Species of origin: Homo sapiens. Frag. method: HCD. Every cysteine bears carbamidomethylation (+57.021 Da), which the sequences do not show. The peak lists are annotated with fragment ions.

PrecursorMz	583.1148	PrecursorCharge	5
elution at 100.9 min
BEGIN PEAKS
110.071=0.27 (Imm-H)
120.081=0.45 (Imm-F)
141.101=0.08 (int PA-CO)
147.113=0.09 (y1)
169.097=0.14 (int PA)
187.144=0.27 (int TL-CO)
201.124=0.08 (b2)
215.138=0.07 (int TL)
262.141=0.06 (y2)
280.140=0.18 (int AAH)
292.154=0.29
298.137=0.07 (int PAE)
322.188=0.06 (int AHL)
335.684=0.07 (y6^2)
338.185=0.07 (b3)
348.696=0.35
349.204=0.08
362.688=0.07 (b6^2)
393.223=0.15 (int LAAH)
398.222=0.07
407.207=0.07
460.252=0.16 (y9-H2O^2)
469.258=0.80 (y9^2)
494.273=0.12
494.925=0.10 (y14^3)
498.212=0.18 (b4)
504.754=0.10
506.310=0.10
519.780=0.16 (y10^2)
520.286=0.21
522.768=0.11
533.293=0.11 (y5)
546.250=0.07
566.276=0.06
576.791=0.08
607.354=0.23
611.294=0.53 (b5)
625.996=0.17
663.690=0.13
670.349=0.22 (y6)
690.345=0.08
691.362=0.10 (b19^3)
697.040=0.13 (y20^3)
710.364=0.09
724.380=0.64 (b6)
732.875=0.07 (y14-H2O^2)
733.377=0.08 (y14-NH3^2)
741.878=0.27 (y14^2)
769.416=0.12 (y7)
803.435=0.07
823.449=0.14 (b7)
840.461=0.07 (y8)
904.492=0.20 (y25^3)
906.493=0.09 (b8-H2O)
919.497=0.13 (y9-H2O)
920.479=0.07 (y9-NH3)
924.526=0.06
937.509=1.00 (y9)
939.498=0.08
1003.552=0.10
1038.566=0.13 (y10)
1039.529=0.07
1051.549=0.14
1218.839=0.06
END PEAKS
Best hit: LSHCLLVTLAAHLPAEFTPAVHASLDK (prob. 0.99)
Calculated mass: 2910.5426 Da
Organism: Homo sapiens
Neutral mass: 2910.538 Da